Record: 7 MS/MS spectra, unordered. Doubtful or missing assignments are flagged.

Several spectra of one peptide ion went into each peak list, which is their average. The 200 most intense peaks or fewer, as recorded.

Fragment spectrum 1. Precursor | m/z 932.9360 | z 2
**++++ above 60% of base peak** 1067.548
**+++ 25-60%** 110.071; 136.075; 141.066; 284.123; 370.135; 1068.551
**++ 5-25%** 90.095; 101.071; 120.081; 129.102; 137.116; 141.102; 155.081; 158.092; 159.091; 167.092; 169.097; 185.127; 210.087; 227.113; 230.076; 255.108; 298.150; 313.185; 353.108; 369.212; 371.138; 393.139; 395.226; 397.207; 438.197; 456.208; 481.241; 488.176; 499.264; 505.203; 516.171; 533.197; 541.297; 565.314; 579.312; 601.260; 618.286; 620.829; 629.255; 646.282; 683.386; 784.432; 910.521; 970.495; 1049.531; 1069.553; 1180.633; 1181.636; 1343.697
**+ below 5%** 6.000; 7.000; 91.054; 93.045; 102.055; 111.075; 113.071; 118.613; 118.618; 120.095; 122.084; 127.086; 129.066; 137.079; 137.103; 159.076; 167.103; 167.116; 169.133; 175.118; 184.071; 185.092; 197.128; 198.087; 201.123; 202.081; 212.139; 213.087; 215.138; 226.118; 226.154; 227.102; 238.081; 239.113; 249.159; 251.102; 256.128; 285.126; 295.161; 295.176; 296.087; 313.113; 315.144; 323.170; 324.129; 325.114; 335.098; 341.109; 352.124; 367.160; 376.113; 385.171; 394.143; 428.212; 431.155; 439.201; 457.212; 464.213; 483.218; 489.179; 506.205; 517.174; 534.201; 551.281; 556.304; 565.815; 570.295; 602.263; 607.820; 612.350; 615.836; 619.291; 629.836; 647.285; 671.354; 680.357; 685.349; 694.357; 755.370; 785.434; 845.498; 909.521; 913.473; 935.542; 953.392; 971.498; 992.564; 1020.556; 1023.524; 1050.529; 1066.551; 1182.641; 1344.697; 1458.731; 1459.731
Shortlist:
1. (+57.02)-GMNDYLPGETAIWQR(+57.02): 35%
2. GM(+57.02)NDYLPGETAIWQR(+57.02): 15%
Same sequence; the site is what is uncertain.
Peak labels for the first candidate: 101.07 imm. Q, 102.06 imm. E, 136.08 imm. Y, 137.08 imm. Y+i, 159.09 imm. W

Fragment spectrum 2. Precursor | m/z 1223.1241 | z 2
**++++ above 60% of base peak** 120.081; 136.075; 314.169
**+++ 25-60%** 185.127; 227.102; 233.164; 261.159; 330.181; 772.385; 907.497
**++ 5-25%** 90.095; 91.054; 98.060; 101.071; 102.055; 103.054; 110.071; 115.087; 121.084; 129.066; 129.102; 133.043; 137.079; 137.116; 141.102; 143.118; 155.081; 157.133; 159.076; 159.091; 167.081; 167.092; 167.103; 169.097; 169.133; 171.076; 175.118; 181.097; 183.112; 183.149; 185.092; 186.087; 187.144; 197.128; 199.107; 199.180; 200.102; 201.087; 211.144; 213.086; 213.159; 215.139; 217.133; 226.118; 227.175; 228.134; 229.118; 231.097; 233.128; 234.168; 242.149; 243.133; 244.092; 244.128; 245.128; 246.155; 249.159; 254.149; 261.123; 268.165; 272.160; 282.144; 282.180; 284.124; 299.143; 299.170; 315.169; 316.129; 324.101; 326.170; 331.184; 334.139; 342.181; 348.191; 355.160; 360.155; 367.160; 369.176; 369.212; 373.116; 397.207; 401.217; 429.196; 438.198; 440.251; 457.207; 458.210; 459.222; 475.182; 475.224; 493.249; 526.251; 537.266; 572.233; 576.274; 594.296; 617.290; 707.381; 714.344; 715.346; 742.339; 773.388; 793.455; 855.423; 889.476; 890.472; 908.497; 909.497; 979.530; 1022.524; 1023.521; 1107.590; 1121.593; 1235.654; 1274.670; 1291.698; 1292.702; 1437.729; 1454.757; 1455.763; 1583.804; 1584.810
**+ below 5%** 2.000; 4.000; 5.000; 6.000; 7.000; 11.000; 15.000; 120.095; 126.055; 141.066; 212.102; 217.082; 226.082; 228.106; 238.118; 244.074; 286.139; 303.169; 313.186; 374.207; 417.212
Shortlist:
1. FLSAPEAVEYGLVDSILTH(+57.02)R(+57.02)N: 35%
2. FLSAPE(+57.02)AVEYGLVDSILTHR(+57.02)N: 10%
3. FLSAPEAVE(+57.02)YGLVDSILTHR(+57.02)N: 10%
4. FLSAPEAVEYGLVD(+57.02)SILTHR(+57.02)N: 10%
Same sequence; the site is what is uncertain.
Peak labels for the first candidate: 102.06 imm. E, 110.07 imm. H, 120.08 imm. F, 121.08 imm. F+i, 136.08 imm. Y, 137.08 imm. Y+i, 233.16 a2, 234.17 a2+i, 254.15 int. LSA-H2O, 261.16 b2, 272.16 int. LSA, 330.18 b3-H2O, 331.18 b3-H2O+i, 348.19 b3, 369.18 int. APEA, 369.21 int. LSAP, 397.21 int. PEAV, 401.22 b4-H2O, 429.20 int. EAVE, 526.25 int. PEAVE

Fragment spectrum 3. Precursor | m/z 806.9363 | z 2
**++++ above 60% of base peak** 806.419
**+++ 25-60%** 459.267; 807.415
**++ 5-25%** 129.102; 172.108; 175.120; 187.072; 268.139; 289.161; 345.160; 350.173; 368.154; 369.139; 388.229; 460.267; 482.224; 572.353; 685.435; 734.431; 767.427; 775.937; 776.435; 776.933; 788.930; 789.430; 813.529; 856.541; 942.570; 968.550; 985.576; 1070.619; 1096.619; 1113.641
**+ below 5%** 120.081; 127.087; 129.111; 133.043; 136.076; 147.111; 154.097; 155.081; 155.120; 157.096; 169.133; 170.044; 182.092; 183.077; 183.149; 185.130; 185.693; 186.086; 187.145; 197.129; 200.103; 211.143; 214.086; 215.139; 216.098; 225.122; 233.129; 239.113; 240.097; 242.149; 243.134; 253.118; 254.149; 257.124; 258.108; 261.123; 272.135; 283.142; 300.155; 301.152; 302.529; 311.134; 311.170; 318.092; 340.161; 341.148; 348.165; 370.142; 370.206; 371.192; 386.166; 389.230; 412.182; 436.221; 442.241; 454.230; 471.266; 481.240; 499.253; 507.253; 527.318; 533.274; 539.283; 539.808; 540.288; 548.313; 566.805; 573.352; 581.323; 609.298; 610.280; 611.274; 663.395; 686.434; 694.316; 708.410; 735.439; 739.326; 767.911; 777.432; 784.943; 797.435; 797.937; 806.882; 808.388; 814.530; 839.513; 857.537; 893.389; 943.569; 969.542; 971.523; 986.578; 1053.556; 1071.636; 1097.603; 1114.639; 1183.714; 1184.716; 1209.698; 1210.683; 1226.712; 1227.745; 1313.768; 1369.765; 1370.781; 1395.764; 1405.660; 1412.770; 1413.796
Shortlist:
1. QAGELQE(+43.99)KLIAVNR: 99%
Modified residues: carboxylation on E7
Peak labels: 129.11 imm. R, 172.11 a2, 175.12 y1, 182.09 b2-H2O, 183.08 b2-NH3, 185.13 int. IA, 187.07 int. GE, 200.10 b2, 215.14 int. EL-CO, 225.12 int. EL-H2O, 239.11 b3-H2O, 240.10 b3-NH3, 242.15 int. LQ, 243.13 int. EL, 257.12 b3, 258.11 int. AGE, 272.14 y2-NH3, 289.16 y2, 300.16 int. GEL, 368.15 b4-H2O, 369.14 b4-NH3, 370.14 b4-NH3+i, 371.19 int. ELQ, 386.17 b4, 388.23 y3, 389.23 y3+i, 442.24 y4-NH3, 459.27 y4, 460.27 y4+i, 481.24 b5-H2O, 482.22 b5-NH3, 499.25 b5, 572.35 y5, 573.35 y5+i, 609.30 b6-H2O, 610.28 b6-NH3, 611.27 b6-NH3+i, 685.44 y6, 686.43 y6+i, 797.94 parent-H2O(2+), 813.53 y7, 814.53 y7+i, 968.55 y8-H2O, 969.54 y8-H2O+i, 1096.62 y9-H2O, 1097.60 y9-NH3, 1209.70 y10-H2O, 1210.68 y10-NH3, 1395.76 y12-H2O

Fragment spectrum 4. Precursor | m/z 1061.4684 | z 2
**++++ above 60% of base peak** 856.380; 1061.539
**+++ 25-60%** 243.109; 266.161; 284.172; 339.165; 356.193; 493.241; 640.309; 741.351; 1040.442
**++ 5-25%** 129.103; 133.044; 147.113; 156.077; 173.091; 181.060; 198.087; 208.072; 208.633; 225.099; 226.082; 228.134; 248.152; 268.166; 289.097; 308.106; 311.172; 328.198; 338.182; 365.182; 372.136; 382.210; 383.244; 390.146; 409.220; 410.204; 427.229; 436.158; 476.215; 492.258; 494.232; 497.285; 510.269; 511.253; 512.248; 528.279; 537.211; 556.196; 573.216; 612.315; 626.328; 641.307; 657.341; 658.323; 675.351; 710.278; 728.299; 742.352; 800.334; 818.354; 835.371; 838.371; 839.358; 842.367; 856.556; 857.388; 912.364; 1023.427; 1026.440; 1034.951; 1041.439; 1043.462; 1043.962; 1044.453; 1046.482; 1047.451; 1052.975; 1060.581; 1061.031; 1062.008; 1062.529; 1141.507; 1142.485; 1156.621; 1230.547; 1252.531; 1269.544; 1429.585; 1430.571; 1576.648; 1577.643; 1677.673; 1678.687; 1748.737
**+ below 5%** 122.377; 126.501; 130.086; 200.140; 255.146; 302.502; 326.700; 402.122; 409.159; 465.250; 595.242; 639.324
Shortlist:
1. QNLATFC(+57.02)Q(+15.99)TWDDENVHK: 99%
Modified residues: carbamidomethylation on C7 and oxidation on Q8
Peak labels: 129.10 y1-H2O, 130.09 y1-NH3, 133.04 imm. C(cam), 147.11 y1, 173.09 int. AT, 200.14 int. NL-CO, 225.10 b2-H2O, 226.08 b2-NH3, 228.13 int. NL, 243.11 b2, 266.16 y2-H2O, 284.17 y2, 308.11 int. FC(+57.02), 328.20 a3, 338.18 b3-H2O, 339.17 b3-NH3, 356.19 b3, 383.24 y3, 409.16 int. TFC(+57.02), 409.22 b4-H2O, 410.20 b4-NH3, 427.23 b4, 497.29 y4, 510.27 b5-H2O, 511.25 b5-NH3, 512.25 b5-NH3+i, 528.28 b5, 626.33 y5, 657.34 b6-H2O, 658.32 b6-NH3, 675.35 b6, 741.35 y6, 742.35 y6+i, 818.35 b7-NH3, 835.37 b7, 838.37 y7-H2O, 839.36 y7-NH3, 856.38 y7, 857.39 y7+i, 1269.54 y10-H2O, 1429.59 y11-H2O, 1430.57 y11-H2O+i, 1576.65 y12-H2O, 1577.64 y12-H2O+i, 1748.74 y14-H2O

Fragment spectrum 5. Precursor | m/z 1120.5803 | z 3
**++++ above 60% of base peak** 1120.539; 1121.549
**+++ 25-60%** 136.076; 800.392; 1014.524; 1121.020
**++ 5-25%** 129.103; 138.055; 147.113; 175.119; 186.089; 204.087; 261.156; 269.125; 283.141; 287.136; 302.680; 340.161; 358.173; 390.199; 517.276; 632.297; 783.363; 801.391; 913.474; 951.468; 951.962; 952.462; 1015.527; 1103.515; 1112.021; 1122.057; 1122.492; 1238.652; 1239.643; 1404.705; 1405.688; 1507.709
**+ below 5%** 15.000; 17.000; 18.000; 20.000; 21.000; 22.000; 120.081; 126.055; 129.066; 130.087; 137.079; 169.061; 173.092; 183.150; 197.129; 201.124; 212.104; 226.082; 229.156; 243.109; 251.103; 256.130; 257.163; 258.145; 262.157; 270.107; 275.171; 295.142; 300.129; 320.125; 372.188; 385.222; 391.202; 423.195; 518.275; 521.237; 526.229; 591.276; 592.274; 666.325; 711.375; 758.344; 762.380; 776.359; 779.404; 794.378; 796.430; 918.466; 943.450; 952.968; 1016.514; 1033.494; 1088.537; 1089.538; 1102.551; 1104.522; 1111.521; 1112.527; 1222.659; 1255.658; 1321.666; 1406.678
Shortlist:
1. GQTAYSSVILNVGNQLLT(+114.04)MQITLPADNQQK: 90%
Modified residues: a diglycine remnant of ubiquitin on T18
Peak labels: 129.10 y1-H2O, 130.09 y1-NH3, 136.08 imm. Y, 137.08 imm. Y+i, 147.11 y1, 169.06 b2-NH3, 173.09 int. TA, 186.09 b2, 243.11 int. NQ, 251.10 int. YS, 257.16 y2-H2O, 258.15 y2-NH3, 269.13 b3-H2O, 270.11 b3-NH3, 275.17 y2, 287.14 b3, 300.13 int. GNQ, 340.16 b4-H2O, 358.17 b4, 385.22 y3-H2O, 423.20 int. TAYS, 517.28 y4, 518.28 y4+i, 521.24 b5, 526.23 int. PADNQ, 632.30 y5, 776.36 b8-H2O, 783.36 y7-NH3, 794.38 b8, 800.39 y7, 801.39 y7+i, 913.47 y8, 1014.52 y9, 1015.53 y9+i, 1016.51 y9+2i, 1238.65 y11-NH3, 1239.64 y11-NH3+i, 1255.66 y11, 1404.71 b14, 1405.69 b14+i, 1406.68 b14+2i

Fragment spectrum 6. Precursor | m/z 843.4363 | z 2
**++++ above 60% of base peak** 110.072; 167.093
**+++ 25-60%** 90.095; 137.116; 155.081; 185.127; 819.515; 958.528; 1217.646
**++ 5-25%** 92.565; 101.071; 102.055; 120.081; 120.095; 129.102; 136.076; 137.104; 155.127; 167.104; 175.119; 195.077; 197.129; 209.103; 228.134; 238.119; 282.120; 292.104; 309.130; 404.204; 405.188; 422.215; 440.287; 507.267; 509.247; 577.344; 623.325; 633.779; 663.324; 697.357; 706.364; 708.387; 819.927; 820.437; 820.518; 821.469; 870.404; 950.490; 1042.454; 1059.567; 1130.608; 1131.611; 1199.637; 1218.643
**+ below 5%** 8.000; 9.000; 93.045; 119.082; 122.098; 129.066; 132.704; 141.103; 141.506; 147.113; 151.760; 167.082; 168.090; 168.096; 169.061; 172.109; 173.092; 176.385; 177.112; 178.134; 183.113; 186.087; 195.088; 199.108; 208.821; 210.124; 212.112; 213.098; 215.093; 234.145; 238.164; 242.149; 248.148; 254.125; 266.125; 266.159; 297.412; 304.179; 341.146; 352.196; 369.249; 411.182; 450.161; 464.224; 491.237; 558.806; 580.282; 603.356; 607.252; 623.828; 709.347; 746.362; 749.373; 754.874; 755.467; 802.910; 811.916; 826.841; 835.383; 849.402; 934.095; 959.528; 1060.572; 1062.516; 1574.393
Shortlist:
1. LNH(+57.02)SATHLMHAALR(+57.02): 90%
Modified residues: carbamidomethylation on H3 and carbamidomethylation on R14
Peak labels: 110.07 imm. H, 210.12 b2-H2O, 228.13 b2, 404.20 b3-H2O, 405.19 b3-NH3, 422.22 b3, 491.24 b4-H2O, 509.25 b4, 580.28 b5, 663.32 b6-H2O, 1062.52 b9

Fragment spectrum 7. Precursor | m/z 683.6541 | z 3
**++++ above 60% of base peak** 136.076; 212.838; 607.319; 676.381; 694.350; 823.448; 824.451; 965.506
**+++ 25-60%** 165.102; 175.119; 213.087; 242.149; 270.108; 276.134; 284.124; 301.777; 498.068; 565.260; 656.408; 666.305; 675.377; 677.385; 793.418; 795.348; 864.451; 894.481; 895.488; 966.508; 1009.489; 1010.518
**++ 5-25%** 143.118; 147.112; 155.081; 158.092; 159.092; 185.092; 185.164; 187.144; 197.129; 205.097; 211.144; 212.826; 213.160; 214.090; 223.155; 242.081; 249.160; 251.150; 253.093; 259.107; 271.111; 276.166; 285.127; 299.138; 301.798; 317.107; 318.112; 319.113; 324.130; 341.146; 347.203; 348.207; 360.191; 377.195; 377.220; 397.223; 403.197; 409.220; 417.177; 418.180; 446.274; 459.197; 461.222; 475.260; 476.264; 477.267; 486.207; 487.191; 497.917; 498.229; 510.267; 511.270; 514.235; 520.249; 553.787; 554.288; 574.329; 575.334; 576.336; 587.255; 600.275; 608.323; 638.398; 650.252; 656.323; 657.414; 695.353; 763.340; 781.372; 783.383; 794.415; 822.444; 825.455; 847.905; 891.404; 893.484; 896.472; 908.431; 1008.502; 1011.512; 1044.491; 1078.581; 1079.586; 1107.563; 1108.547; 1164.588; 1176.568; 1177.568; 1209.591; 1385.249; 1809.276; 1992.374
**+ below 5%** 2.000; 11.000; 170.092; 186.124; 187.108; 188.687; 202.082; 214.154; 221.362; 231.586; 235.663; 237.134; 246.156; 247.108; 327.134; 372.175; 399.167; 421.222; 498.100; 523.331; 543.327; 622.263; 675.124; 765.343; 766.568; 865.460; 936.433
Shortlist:
1. AGLYY(+79.97)ADHITAVSPTYAR: 65%
2. AGLY(+79.97)YADHITAVSPTYAR: 30%
Same sequence; the site is what is uncertain.
Peak labels for the first candidate: 136.08 imm. Y, 158.09 y1-NH3, 175.12 y1, 214.15 a3, 242.15 b3, 246.16 y2, 324.13 int. ADH, 409.22 y3, 510.27 y4, 511.27 y4+i, 607.32 y5, 608.32 y5+i, 694.35 y6, 695.35 y6+i, 793.42 y7, 794.42 y7+i, 864.45 y8, 865.46 y8+i, 965.51 y9, 966.51 y9+i, 1078.58 y10, 1079.59 y10+i

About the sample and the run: The sample is from Escherichia coli. The peptide ions were fragmented by HCD.